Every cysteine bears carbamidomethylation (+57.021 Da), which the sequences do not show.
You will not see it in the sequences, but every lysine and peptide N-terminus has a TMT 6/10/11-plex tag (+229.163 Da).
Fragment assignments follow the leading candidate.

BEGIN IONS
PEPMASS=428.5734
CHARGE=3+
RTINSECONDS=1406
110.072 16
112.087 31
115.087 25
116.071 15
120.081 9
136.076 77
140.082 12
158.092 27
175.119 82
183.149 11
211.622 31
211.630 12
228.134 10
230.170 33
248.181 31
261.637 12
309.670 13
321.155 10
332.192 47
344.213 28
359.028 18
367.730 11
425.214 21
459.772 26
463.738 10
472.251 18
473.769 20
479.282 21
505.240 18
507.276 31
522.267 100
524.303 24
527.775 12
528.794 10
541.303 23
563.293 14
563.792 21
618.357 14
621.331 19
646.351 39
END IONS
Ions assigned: 175.119 -> y1 +R | 425.214 -> y3 +SY | 522.267 -> y4 +P | 261.637 -> y4 2+ | 621.331 -> y5 +V | 344.213 -> b2 +GG | 507.276 -> b3 +Y | 332.192 -> b4 2+ +R | 473.769 -> b7 2+ +VPS | 158.092 -> y1-NH3 | 321.155 -> y2-NH3 | 505.240 -> y4-NH3 | 646.351 -> b4-NH3 | 479.282 -> a3 | 112.087 -> imm R-NH3 | 136.076 -> imm Y | 230.170 -> tag ion
Suggested sequence: GGYRVPSYR
Assignment confidence: almost certain
Elemental formula: C55[13C]4H91N16[15N]O15
Calculated mass: 1282.6985 Da
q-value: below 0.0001
From protein: Photosystem II extrinsic protein O (psbO, P11472)
Location: 172-180

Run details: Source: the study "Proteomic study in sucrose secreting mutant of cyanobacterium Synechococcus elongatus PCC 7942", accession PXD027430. organism=Synechococcus elongatus PCC 7942 = FACHB-805. Experimental condition: strain: PCC 7942. Enzymatic digestion was performed using trypsin. Mass spectrometer: Q Exactive HF.